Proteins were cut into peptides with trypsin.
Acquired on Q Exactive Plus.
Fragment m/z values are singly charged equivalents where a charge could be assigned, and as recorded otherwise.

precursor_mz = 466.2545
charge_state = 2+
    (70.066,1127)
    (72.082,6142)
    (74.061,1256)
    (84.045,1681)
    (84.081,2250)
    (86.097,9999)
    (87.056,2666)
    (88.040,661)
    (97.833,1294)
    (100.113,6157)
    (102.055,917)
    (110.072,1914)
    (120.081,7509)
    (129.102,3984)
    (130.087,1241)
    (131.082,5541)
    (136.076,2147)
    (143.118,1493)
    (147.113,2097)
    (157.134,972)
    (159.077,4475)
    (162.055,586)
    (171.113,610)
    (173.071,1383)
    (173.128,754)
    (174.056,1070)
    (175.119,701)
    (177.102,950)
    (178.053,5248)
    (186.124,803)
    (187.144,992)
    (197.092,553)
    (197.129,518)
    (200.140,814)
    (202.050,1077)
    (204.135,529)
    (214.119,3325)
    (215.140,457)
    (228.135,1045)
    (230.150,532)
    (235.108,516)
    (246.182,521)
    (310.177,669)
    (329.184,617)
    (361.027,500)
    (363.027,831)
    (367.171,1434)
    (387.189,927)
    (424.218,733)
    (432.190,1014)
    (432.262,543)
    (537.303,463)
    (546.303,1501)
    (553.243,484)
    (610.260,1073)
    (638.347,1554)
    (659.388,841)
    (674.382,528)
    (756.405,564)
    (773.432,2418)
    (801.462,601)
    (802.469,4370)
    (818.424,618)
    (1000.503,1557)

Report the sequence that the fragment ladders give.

Precursor neutral mass is 930.494 Da (m/z 466.2545, charge state 2+).

The y-ion series, read from the C-terminus, with a start of 19.018 (water plus a proton):
y1 147.113: +128.095 = K
y2 246.182: +99.069 = V
y3 432.262: +186.080 = W
y4 546.303: +114.041 = N
y5 659.388: +113.085 = L/I
y6 773.432: +114.044 = N
Subtracting the last y ion from MH+: 158.07 = possibly A + S, or G + T (order not shown)

Together the steps give <158.07>NLNWVK, with each open stretch written as its mass. Leu and Ile weigh the same, so both are written L.

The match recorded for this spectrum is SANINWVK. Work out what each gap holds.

158.07: SA, 158.069 by calculation
Its calculated mass is 930.492 Da, and the precursor gives 930.494.

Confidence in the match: secure
Interpreted peaks:
mz,ion
72.08,V immonium
84.08,K-NH3 immonium
86.10,L/I immonium
87.06,N immonium
129.10,y1-H2O
130.09,y1-NH3
131.08,a2
147.11,y1
159.08,b2
246.18,y2
432.26,y3
546.30,y4
659.39,y5
756.41,y6-NH3
773.43,y6